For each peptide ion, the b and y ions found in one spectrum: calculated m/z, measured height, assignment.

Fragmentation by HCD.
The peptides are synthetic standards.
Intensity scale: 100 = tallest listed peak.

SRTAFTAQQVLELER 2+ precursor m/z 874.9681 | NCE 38
175.119	100	y(1)
244.140	20	b(2)
304.162	11	y(2)
345.188	9	b(3)
368.193	5	b(7)²⁺
416.225	5	b(4)
417.246	35	y(3)
432.222	12	b(8)²⁺
496.251	16	b(9)²⁺
545.786	8	b(10)²⁺
546.288	18	y(4)
563.294	8	b(5)
593.825	2	y(10)²⁺
659.372	17	y(5)
664.341	13	b(6)
666.849	2	b(12)²⁺
735.378	18	b(7)
753.402	2	y(13)²⁺
758.441	16	y(6)
831.452	3	y(14)²⁺
863.437	22	b(8)
886.499	14	y(7)
991.496	28	b(9)
1014.558	15	y(8)
1085.595	28	y(9)
1090.564	17	b(10)
1186.643	35	y(10)
1203.648	7	b(11)
1332.691	20	b(12)
1333.711	36	y(11)
1404.748	13	y(12)
1445.775	4	b(13)
1505.796	17	y(13)
1574.817	9	b(14)

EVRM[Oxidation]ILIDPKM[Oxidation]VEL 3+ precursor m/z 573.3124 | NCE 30
132.102	100	y(1)
229.118	12	b(2)
323.173	23	b(5)²⁺
366.702	16	y(6)²⁺
379.715	20	b(6)²⁺
493.771	5	b(8)²⁺
532.255	15	b(4)
537.299	13	y(9)²⁺
635.343	7	y(5)
645.339	63	b(5)
679.862	14	b(11)²⁺
729.396	14	b(12)²⁺
732.396	56	y(6)
758.423	59	b(6)
793.918	8	b(13)²⁺
794.944	12	y(13)²⁺
847.423	15	y(7)
871.507	25	b(7)
960.507	9	y(8)
986.534	56	b(8)
1211.682	7	b(10)

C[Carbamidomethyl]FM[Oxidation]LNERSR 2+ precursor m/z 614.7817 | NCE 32
175.119	100	y(1)
308.106	62	b(2)
387.714	22	y(6)²⁺
418.252	49	y(3)
455.142	30	b(3)
534.766	11	y(8)²⁺
547.295	11	y(4)
661.338	17	y(5)
774.422	25	y(6)
967.412	14	b(7)

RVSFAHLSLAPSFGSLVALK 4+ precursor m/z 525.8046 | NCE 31
147.113	7	y(1)
260.197	7	y(2)
331.234	11	y(3)
344.224	1	y(7)²⁺
349.690	17	b(6)²⁺
406.232	17	b(7)²⁺
417.758	3	y(8)²⁺
430.302	17	y(4)
449.748	43	b(8)²⁺
506.290	36	b(9)²⁺
509.800	4	y(10)²⁺
541.809	100	b(10)²⁺
543.386	9	y(5)
561.314	6	b(5)
590.335	3	b(11)²⁺
630.419	14	y(6)
633.851	19	b(12)²⁺
687.440	48	y(7)
698.373	9	b(6)
735.896	2	b(14)²⁺
811.457	5	b(7)
834.508	11	y(8)
898.489	1	b(8)
921.540	7	y(9)
1011.573	3	b(9)
1018.593	1	y(10)
1082.611	13	b(10)

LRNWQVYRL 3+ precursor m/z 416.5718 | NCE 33
132.102	2	y(1)
226.137	1	y(3)²⁺
270.192	17	b(2)
275.671	1	y(4)²⁺
285.661	12	b(4)²⁺
288.203	9	y(2)
349.690	3	b(5)²⁺
384.235	38	b(3)
451.266	76	y(3)
550.335	100	y(4)
567.812	8	y(8)²⁺
570.315	27	b(4)
678.393	15	y(5)
698.373	21	b(5)
797.442	1	b(6)

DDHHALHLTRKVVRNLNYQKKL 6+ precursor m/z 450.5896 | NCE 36
132.102	60	y(1)
194.650	3	y(3)²⁺
231.061	17	b(2)
253.093	71	b(4)²⁺
260.197	100	y(2)
276.125	7	b(7)³⁺
288.612	18	b(5)²⁺
340.211	16	y(5)²⁺
345.154	8	b(6)²⁺
368.120	64	b(3)
388.292	51	y(3)
399.535	3	b(10)³⁺
413.683	16	b(7)²⁺
425.923	9	y(10)³⁺
505.179	50	b(4)
576.216	45	b(5)
587.360	26	y(14)³⁺
625.055	18	y(15)³⁺
636.022	15	b(16)³⁺
670.741	12	y(16)³⁺
674.036	26	b(17)³⁺
679.414	8	y(5)
689.300	11	b(6)

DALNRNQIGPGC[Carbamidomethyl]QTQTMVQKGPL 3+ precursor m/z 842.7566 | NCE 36
132.102	2	y(1)
187.071	20	b(2)
229.155	84	y(2)
286.176	40	y(3)
300.155	9	b(3)
386.723	3	y(7)²⁺
406.704	7	b(7)²⁺
414.271	93	y(4)
542.330	29	y(5)
570.299	19	b(5)
641.398	24	y(6)
648.809	4	b(12)²⁺
684.342	22	b(6)
772.439	13	y(7)
772.882	7	y(14)²⁺
801.392	8	y(15)²⁺
812.401	76	b(7)
873.486	17	y(8)
925.485	100	b(8)
982.506	85	b(9)
1001.545	5	y(9)
1102.593	11	y(10)
1136.581	10	b(11)
1149.557	4	b(21)²⁺
1296.611	5	b(12)

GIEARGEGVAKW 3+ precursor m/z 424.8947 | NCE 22
171.113	9	b(2)
205.097	2	y(1)
300.155	1	b(3)
333.192	2	y(2)
357.182	1	b(7)²⁺
404.229	2	y(3)
451.746	1	y(8)²⁺
487.264	13	y(9)²⁺
503.298	1	y(4)
551.786	100	y(10)²⁺
560.319	1	y(5)
713.358	1	b(7)
770.379	7	b(8)

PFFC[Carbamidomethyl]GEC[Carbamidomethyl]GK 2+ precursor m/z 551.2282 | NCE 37
147.113	16	y(1)
204.134	22	y(2)
245.128	61	b(2)
247.107	3	y(4)²⁺
355.633	3	y(6)²⁺
364.165	100	y(3)
392.197	8	b(3)
493.208	14	y(4)
550.229	59	y(5)
552.228	4	b(4)
710.260	71	y(6)
738.292	1	b(6)
857.328	73	y(7)
1004.396	40	y(8)

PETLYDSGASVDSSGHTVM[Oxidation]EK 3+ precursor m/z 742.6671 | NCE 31
147.113	22	y(1)
212.099	5	y(3)²⁺
227.103	100	b(2)
276.155	10	y(2)
328.150	81	b(3)
380.687	5	y(6)²⁺
409.197	6	y(7)²⁺
441.234	26	b(4)
496.229	17	y(9)²⁺
522.259	13	y(4)
553.743	8	y(10)²⁺
603.277	7	y(11)²⁺
604.298	13	b(5)
623.307	26	y(5)
646.793	13	y(12)²⁺
682.312	12	y(13)²⁺
710.822	26	y(14)²⁺
719.325	18	b(6)
754.338	34	y(15)²⁺
760.366	8	y(6)
802.347	7	b(16)²⁺
806.357	19	b(7)
811.852	38	y(16)²⁺
817.387	26	y(7)
863.378	11	b(8)
893.383	46	y(17)²⁺
904.419	16	y(8)
934.415	9	b(9)
949.925	9	y(18)²⁺
991.451	30	y(9)
1000.449	26	y(19)²⁺
1106.478	40	y(10)
1205.547	15	y(11)
1292.579	22	y(12)

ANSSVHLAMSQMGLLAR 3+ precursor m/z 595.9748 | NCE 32
175.119	11	y(1)
186.087	17	b(2)
236.666	1	y(4)²⁺
246.156	8	y(2)
273.119	4	b(3)
330.697	2	y(6)²⁺
359.240	18	y(3)
390.704	2	b(8)²⁺
456.224	2	b(9)²⁺
472.324	13	y(4)
499.740	3	b(10)²⁺
529.346	100	y(5)
563.769	1	b(11)²⁺
596.279	13	b(6)
629.289	1	b(12)²⁺
660.386	64	y(6)
664.352	8	y(12)²⁺
709.363	11	b(7)
757.403	2	y(14)²⁺
780.400	18	b(8)
788.445	13	y(7)
800.919	7	y(15)²⁺
857.940	2	y(16)²⁺
875.477	16	y(8)
911.440	11	b(9)
998.472	5	b(10)
1006.517	9	y(9)
1077.554	12	y(10)
1126.531	7	b(11)
1190.638	6	y(11)
1327.697	1	y(12)

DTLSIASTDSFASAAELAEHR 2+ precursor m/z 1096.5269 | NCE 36
175.119	100	y(1)
217.082	68	b(2)
312.178	35	y(2)
330.166	19	b(3)
417.198	48	b(4)
512.258	40	y(4)
625.342	39	y(5)
825.421	27	y(7)
983.490	39	y(9)
1054.528	54	y(10)
1201.596	21	y(11)
1288.628	67	y(12)
1591.735	33	y(15)
1662.772	49	y(16)

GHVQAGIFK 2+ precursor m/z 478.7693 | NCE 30
147.113	29	y(1)
195.088	100	b(2)
294.156	23	b(3)
294.181	20	y(2)
332.182	2	b(7)²⁺
407.265	2	y(3)
422.215	8	b(4)
450.259	21	y(8)²⁺
464.287	5	y(4)
493.252	5	b(5)
535.324	11	y(5)
550.273	16	b(6)
663.382	46	y(6)
762.451	64	y(7)
810.426	8	b(8)

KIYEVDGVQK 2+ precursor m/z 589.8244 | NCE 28
147.113	9	y(1)
242.186	12	b(2)
275.171	10	y(2)
374.240	1	y(3)
403.208	1	b(7)²⁺
405.250	4	b(3)
431.261	20	y(4)
452.742	1	b(8)²⁺
469.235	1	y(8)²⁺
525.777	1	y(9)²⁺
534.292	3	b(4)
546.288	11	y(5)
633.361	4	b(5)
645.357	15	y(6)
748.388	8	b(6)
774.399	17	y(7)
805.409	7	b(7)
904.477	12	b(8)
937.463	100	y(8)
1032.536	7	b(9)
1050.547	34	y(9)